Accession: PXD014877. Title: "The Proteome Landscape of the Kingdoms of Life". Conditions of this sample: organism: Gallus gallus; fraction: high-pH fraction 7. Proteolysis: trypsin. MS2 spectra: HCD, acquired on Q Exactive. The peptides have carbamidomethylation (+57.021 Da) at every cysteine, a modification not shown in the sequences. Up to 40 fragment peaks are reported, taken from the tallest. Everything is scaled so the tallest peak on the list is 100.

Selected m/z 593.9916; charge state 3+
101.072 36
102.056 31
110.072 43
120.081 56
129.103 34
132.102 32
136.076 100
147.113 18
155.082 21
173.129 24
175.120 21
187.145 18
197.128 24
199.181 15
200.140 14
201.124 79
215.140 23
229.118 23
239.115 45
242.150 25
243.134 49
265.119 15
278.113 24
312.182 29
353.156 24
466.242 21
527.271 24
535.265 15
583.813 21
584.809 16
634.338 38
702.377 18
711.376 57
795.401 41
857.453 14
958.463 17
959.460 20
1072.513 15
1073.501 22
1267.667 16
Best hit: VSDKPEFLHLTPGVQL
Match confidence: good
PTMs: none | Formula: C82H130N20O24 | Monoisotopic mass: 1778.9567 Da | Matched intensity: 38% | Bond coverage: 5 of 15 | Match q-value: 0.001 | Observed mass: 1778.953 Da | Cleavage: one end was not made by the enzyme
Annotation:
* 101.072 = immonium Q
* 102.056 = immonium E
* 110.072 = immonium H
* 120.081 = immonium F
* 132.102 = y(1)
* 242.150 = y(2)-18
* 243.134 = y(2)-17
* 527.271 = b(9)^2+
* 583.813 = b(10)^2+
* 634.338 = b(11)^2+
* 702.377 = b(13)-18^2+
* 711.376 = b(13)^2+
* 1267.667 = b(11)